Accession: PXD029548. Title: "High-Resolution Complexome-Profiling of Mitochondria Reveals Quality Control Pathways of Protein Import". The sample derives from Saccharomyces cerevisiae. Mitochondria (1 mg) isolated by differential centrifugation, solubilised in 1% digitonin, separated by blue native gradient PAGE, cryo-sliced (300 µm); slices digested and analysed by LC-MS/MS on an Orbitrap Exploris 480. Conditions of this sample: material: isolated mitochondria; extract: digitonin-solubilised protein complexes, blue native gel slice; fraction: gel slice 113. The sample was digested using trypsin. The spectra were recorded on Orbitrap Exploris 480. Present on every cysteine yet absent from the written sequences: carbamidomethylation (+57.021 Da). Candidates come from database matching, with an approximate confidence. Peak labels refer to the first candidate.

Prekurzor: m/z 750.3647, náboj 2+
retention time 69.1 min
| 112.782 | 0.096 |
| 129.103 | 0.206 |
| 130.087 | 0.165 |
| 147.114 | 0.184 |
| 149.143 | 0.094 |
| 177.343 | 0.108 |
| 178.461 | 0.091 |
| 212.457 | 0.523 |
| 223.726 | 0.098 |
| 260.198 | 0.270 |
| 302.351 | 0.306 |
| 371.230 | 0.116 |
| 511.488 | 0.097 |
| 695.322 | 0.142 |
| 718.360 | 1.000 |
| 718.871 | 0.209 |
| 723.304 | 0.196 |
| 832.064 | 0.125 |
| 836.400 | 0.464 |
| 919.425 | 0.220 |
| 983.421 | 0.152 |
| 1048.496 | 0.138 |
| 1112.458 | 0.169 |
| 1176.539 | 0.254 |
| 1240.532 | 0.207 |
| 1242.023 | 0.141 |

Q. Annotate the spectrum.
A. 147.114 (y_1 +K), 260.198 (y_2 +L), 723.304 (b_5), 836.400 (b_6 +L), 983.421 (b_7 +M(+15.99)), 1112.458 (b_8 +E), 1240.532 (b_9 +Q), 129.103 (y_1-H2O), 130.087 (y_1-NH3), 371.230 (y_3-NH3), 1176.539 (b_9-CH4SO), 718.360 (precursor-CH4SO^2)

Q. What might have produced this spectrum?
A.
1. (-17.03)-QREYYLM(+15.99)EQLK | 0.99

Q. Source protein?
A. Lon protease homolog, mitochondrial (PIM1, P36775), residues 501 to 511.

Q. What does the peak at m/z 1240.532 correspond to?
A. The peak at m/z 1240.532 comes from b_9, that is, the first 9 residues (QREYYLMEQ), charge 1+.

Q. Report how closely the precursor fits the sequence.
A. Theory gives m/z 750.3636; the error is then +1.5 ppm.

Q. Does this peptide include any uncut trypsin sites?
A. 1 missed, following R2.